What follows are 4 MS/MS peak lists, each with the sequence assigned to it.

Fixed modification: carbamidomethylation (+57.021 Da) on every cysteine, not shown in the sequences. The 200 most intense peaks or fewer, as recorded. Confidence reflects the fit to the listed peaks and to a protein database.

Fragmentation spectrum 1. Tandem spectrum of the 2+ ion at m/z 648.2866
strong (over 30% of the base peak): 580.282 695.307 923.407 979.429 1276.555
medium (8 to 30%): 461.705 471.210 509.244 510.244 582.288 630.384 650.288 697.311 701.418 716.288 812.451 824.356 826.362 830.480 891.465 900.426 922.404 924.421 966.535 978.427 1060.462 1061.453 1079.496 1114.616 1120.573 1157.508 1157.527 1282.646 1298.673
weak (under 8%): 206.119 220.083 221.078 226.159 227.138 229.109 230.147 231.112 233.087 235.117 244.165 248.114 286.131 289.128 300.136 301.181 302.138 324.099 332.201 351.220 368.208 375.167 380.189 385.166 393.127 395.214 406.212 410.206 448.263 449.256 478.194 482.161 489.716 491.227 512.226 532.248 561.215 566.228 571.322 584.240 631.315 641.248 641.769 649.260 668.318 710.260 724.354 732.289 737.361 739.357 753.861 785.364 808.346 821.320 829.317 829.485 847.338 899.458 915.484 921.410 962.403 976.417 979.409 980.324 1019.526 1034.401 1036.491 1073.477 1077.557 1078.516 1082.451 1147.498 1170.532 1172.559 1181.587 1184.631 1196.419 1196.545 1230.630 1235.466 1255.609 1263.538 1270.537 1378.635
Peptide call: SMVGPEDAGNYR 0.99
Molecular formula: C53H82N16O20S
Intensity explained: 15%
Cleavages seen: 6 of 11
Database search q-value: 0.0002
Order taken from the database: S1-V3, G9-R12
Annotation: b3-H2O (300.14), b4 (375.17), y9 2+ (489.72), y4 (509.24), y5 (580.28), y6 (695.31), b7 (716.29), y7 (824.36), y8 (921.41), y9 (978.43), y10-NH3 (1060.46)

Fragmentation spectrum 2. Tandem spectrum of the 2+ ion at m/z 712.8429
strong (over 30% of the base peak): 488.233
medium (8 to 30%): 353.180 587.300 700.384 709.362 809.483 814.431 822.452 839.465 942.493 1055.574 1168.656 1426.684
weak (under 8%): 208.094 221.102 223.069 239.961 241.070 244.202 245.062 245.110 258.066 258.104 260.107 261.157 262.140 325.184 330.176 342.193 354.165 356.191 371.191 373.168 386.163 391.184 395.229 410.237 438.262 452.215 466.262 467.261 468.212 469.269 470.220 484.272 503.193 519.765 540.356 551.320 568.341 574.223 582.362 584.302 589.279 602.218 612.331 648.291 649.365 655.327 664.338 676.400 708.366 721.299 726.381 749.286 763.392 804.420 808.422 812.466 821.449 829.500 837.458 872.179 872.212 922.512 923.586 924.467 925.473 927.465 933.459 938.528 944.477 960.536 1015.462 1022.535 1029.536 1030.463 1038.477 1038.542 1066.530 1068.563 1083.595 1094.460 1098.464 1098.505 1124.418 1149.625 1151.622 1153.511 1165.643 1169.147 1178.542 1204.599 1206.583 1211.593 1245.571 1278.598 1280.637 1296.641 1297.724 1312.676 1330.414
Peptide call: GYEDHFPAIFTK 0.90
Molecular formula: C68H93N15O19
Intensity explained: 7%
Cleavages seen: 7 of 11
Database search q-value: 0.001
Order taken from the database: G1-Y2, E3-D4, P7-I9
Annotation: y3 (395.23), a5 (574.22), b10 2+ (589.28), b5 (602.22), y6 (676.40), a6 (721.30), b6 (749.29), y8 (960.54), b9 (1030.46), y10 (1204.60), b11 (1278.60)

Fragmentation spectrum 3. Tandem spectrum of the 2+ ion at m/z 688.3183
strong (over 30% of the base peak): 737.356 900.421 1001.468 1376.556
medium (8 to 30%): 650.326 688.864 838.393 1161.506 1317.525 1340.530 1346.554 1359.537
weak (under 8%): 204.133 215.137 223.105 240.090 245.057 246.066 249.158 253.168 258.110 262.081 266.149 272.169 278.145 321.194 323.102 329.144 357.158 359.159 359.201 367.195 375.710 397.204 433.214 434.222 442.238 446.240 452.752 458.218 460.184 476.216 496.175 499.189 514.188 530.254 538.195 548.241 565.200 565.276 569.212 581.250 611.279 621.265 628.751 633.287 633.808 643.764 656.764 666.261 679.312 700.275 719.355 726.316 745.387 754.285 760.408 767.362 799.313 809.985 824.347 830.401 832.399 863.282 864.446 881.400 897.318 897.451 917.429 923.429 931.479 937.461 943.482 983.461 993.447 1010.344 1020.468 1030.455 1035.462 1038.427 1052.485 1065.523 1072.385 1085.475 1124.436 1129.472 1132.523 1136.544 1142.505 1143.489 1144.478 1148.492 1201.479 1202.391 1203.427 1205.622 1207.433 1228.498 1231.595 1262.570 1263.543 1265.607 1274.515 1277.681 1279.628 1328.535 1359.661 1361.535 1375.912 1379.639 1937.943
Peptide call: LTCTYSGFSSPR 0.99
Molecular formula: C59H90N16O20S
Intensity explained: 35%
Cleavages seen: 9 of 11
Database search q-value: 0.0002
Order taken from the database: G7-F8, P11-R12
Annotation: b2 (215.14), y2 (272.17), b3-H2O (357.16), y3 (359.20), y4 (446.24), b4 (476.22), y10 2+ (581.25), b5-H2O (621.27), y6-NH3 (633.29), y6 (650.33), p-H2O 2+ (679.31), y7-H2O (719.36), b6 (726.32), y7 (737.36), y8 (900.42), y9-H2O (983.46), y9 (1001.47), y10-H2O (1143.49), y10-NH3 (1144.48), y10 (1161.51), y11 (1262.57)

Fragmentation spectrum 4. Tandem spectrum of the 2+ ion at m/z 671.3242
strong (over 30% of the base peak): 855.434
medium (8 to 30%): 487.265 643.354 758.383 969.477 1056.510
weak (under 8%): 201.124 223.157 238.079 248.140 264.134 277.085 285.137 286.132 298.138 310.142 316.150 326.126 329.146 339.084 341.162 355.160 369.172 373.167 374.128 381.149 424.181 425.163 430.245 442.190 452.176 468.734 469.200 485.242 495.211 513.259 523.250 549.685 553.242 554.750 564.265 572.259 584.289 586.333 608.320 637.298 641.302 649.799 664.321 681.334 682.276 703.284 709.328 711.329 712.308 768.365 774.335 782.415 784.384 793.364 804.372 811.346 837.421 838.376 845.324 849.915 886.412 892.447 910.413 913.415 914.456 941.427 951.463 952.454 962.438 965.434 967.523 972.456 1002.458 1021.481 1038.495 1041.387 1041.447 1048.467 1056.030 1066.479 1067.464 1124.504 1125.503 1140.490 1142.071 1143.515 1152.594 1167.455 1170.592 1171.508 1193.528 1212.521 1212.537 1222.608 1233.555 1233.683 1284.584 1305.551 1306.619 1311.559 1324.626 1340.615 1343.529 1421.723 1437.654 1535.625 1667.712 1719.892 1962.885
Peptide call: GDLSNPDGVGPWK 0.99
Molecular formula: C59H88N16O20
Intensity explained: 65%
Cleavages seen: 8 of 12
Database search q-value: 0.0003
Order taken from the database: G1-L3, P11-K13
Annotation: internal LS (201.12), internal DLS-H2O (298.14), internal DLS (316.15), internal DGVG (329.15), internal GPW (341.16), b4-H2O (355.16), b4 (373.17), y3 (430.25), b5-H2O (469.20), y9 2+ (485.24), y4 (487.27), internal PDGVGP (523.25), y5 (586.33), y6 (643.35), y7 (758.38), y8-H2O (837.42), y8 (855.43), y9-H2O (951.46), y9-NH3 (952.45), y9 (969.48), y10-H2O (1038.50), y10 (1056.51)

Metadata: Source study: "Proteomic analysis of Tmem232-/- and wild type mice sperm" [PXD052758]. Derived from Mus musculus. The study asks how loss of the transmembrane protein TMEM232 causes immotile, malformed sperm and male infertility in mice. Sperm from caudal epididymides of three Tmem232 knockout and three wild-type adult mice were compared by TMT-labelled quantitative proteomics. Peptides were generated by digestion with trypsin. Spectrometer: timsTOF Pro. Note that fragments of known charge are reported as if singly charged.